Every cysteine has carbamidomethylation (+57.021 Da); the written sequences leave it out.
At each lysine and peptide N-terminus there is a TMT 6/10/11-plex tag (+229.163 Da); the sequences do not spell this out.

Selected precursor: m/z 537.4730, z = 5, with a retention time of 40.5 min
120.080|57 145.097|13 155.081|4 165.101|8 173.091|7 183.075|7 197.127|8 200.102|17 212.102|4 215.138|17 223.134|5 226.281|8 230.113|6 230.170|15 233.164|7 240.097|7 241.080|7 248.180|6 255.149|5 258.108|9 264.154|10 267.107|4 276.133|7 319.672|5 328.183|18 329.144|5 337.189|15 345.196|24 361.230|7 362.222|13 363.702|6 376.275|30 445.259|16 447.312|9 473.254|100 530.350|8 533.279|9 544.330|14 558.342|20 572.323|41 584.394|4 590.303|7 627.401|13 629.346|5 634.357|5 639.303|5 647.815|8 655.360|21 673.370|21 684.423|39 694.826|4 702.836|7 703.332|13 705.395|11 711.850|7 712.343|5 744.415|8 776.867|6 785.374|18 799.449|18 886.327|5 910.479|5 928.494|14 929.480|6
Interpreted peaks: 120.080 -> immonium F; 145.097 -> TA-CO internal; 155.081 -> GP internal; 173.091 -> TA internal; 200.102 -> AQ internal; 230.113 -> QE-CO internal; 230.170 -> intact tag; 240.097 -> QE-H2O internal; 258.108 -> QE internal; 267.107 -> HE internal; 276.133 -> FQ internal; 329.144 -> AQE internal; 345.196 -> b1; 376.275 -> y1; 445.259 -> a2; 447.312 -> y2; 473.254 -> b2; 530.350 -> y3; 533.279 -> y8++; 544.330 -> a3; 572.323 -> b3; 590.303 -> y9++; 627.401 -> y4; 639.303 -> y10-NH3++; 647.815 -> y10++; 655.360 -> b4-H2O; 673.370 -> b4; 684.423 -> y5; 702.836 -> y11-H2O++; 703.332 -> y11-NH3++; 711.850 -> y11++; 744.415 -> b5; 776.867 -> y12-NH3++; 785.374 -> y12++; 799.449 -> y6; 910.479 -> y7-H2O; 928.494 -> y7
Hits:
#1 DQVTAQEIFQDNHEDGPT[-18.0106]AK (confidence 90%)
Modifications: dehydration on T18
Elemental formula: C110[13C]8H181N29[15N]2O40
Calculated mass: 2682.3291 Da
Precursor mass error: -0.2 ppm
Matched intensity: 73%
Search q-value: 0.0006
From protein: X-ray repair cross-complementing protein 5 (XRCC5, P13010)
Protein positions: 546-565
Organism: Homo sapiens
Measured neutral mass: 2682.329 Da
Order not shown by the fragments: Q6-I8

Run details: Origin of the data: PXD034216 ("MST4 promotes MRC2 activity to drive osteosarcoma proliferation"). Taxon: Homo sapiens. The sample: strain: SaOS-2; material: osteosarcoma cells; tmt mix: MST4 overexpression and empty vector control, three replicates each. Enzyme: trypsin. Acquisition: HCD on Orbitrap Fusion.